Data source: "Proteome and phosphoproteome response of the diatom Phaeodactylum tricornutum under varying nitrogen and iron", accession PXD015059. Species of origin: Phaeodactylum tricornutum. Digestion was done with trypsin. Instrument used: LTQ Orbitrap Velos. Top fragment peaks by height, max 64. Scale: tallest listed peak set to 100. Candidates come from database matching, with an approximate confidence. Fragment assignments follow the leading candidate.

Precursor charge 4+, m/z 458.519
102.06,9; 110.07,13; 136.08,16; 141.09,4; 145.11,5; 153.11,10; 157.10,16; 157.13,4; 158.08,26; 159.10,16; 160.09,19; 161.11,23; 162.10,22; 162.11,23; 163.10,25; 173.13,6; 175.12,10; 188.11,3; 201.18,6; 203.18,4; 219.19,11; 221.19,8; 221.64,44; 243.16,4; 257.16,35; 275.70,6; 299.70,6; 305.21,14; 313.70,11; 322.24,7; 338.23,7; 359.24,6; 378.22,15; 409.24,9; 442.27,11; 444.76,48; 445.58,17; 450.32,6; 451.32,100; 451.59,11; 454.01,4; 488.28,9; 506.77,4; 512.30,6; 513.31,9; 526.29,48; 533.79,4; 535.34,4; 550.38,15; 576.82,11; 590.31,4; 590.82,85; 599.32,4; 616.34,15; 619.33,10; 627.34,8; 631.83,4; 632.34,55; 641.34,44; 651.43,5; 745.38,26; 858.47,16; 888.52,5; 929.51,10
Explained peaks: 451.32 = y1, 550.38 = y2, 275.70 = y2++, 651.43 = y3, 409.24 = b4++, 888.52 = b5, 444.76 = b5++, 526.29 = b6++, 590.82 = b7++, 641.34 = b8++, 632.34 = b8-H2O++, 454.01 = prec-H2O++++, 102.06 = Imm-E, 136.08 = Imm-Y, 305.21 = tag ion
Call: [iTRAQ8plex]-ERQVAYETVK[iTRAQ8plex], probability 0.99
Modifications: an iTRAQ 8-plex tag on the N-terminus and an iTRAQ 8-plex tag on K10
Monoisotopic mass: 1830.0461 Da
Bonds covered: 6 of 9
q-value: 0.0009
Protein match: Uncharacterized protein (PTTT1_LOCUS11834, A0A8J9S571)
Location: 20-29
Measured neutral mass: 1830.047 Da
Residues whose order the peaks leave open: E1-V4